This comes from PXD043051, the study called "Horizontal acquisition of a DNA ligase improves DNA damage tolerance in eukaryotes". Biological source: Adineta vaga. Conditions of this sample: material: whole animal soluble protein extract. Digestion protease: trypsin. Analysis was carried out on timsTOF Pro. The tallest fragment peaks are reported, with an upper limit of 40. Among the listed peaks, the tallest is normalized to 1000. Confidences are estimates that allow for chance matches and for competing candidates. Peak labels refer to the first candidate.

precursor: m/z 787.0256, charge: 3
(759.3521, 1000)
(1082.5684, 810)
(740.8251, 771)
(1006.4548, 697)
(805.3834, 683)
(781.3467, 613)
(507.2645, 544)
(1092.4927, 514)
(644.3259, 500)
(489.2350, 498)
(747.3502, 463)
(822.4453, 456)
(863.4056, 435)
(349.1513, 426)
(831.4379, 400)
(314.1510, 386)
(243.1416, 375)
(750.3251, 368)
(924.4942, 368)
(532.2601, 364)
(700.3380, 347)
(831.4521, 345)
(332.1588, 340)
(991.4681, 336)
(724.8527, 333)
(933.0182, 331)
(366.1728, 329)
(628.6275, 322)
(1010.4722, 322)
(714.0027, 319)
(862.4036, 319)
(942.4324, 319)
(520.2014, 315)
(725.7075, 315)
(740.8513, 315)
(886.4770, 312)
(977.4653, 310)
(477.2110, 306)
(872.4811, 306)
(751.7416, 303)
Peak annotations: y4 507.2645, y5 +H 644.3259, y6 +N(deam) 759.3521, y8 +FA 977.4653, y8²⁺ 489.2350, y9 +D 1092.4927, y13²⁺ 805.3834, b3 +YGQ 349.1513, b4 +Q 477.2110, b6 +C(cam)L 750.3251, b7 +I 863.4056, b8 +Q 991.4681, y5-NH3²⁺ 314.1510, prec-NH3³⁺ 781.3467, internal QFED 520.2014
Assignment: YGQQC(cam)LIQFEDFAN(deam)HNAFR
Confidence in the match: confident, 98%
Modifications: carbamidomethylation on C5 and deamidation on N14
Molecular formula: C105H147N29O32S
Error: +2.6 ppm
Explained intensity: 42%
Bond coverage: 10 of 18
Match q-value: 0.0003